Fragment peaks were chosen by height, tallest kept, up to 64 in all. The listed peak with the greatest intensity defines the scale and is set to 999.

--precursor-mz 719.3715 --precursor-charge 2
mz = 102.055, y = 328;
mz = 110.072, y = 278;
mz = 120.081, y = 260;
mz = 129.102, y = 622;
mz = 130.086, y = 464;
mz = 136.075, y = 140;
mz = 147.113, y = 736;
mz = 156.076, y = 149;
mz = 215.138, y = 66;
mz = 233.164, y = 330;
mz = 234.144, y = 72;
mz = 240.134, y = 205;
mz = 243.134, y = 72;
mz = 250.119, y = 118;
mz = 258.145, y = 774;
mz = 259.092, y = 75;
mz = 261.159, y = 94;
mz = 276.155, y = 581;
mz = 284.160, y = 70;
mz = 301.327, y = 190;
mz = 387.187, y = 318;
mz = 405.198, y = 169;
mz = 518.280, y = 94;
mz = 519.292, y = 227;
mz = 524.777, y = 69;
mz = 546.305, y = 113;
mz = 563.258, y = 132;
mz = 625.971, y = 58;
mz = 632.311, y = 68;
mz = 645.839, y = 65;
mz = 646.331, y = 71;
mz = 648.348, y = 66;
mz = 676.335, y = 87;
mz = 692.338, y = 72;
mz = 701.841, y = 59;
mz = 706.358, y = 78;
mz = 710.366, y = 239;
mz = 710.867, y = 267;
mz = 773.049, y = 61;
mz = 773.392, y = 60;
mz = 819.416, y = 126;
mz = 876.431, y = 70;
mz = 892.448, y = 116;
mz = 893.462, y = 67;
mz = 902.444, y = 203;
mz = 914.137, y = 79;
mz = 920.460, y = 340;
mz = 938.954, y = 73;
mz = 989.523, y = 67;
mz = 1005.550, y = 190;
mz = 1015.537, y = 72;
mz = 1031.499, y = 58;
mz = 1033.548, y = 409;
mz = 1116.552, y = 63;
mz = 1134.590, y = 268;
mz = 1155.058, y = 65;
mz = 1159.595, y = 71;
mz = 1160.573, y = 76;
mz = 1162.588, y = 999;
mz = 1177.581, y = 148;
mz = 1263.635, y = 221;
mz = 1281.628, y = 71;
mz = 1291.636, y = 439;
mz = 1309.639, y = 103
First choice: FIERWSTLEEK (prob. 99%)
Chemical formula: C66H100N16O20
Calculated monoisotopic mass: 1436.7300 Da
Bond coverage: 10 of 10
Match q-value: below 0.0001
Protein match: Glutamate receptor 2 (Gria2, P23819)
Residues: 273-283
Organism: Mus musculus
What each peak is:
ion	m/z
y1	147.113
y2	276.155
y3	405.198
y4	518.280
y6	706.358
y7	892.448
y8^2+	524.777
y9	1177.581
y10^2+	645.839
b2	261.159
b4	546.305
b6	819.416
b7	920.460
b8	1033.548
b9	1162.588
b10	1291.636
y1-H2O	129.102
y1-NH3	130.086
y2-H2O	258.145
y3-H2O	387.187
y9-NH3	1160.573
b7-H2O	902.444
b8-H2O	1015.537
a2	233.164
a8	1005.550
a9	1134.590
a10	1263.635
precursor-H2O^2+	710.366
precursor-NH3^2+	710.867
int TL	215.138
int IE	243.134
int EE	259.092
Imm-E	102.055
Imm-F	120.081

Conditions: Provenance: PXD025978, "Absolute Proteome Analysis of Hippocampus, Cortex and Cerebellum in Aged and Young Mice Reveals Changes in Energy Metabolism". The sample was prepared from Mus musculus. The sample: strain: C57BL/10J; extract: SDS lysate, MED FASP LysC and trypsin digest. The proteins had been digested by trypsin. Fragmentation was carried out by HCD, with Q Exactive HF as the instrument.